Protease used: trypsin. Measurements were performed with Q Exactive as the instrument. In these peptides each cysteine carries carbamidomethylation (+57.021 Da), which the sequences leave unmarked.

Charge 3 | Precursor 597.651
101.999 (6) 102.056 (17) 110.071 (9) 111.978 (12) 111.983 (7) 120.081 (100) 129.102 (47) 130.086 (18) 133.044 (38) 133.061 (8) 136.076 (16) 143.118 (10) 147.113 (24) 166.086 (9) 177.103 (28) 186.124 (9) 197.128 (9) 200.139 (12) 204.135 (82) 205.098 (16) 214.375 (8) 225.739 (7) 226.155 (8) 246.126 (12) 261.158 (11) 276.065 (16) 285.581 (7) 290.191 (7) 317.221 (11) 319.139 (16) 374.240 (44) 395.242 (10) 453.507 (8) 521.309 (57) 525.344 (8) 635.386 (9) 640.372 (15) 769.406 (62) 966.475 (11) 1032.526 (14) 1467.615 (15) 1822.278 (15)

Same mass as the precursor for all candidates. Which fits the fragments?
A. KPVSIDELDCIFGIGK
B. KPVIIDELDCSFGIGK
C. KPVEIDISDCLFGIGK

Option A: KPVSIDELDCIFGIGK.

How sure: 99%
Explained peaks: 102.056 E immonium, 120.081 F immonium, 129.102 y1-H2O, 130.086 y1-NH3, 133.044 C(cam) immonium, 147.113 y1, 177.103 FG-CO internal, 186.124 y2-H2O, 197.128 PV internal, 204.135 y2, 205.098 FG internal, 226.155 b2, 261.158 y5(2+), 276.065 DC internal, 317.221 y3, 374.240 y4, 521.309 y5, 525.344 b5, 640.372 b6, 769.406 b7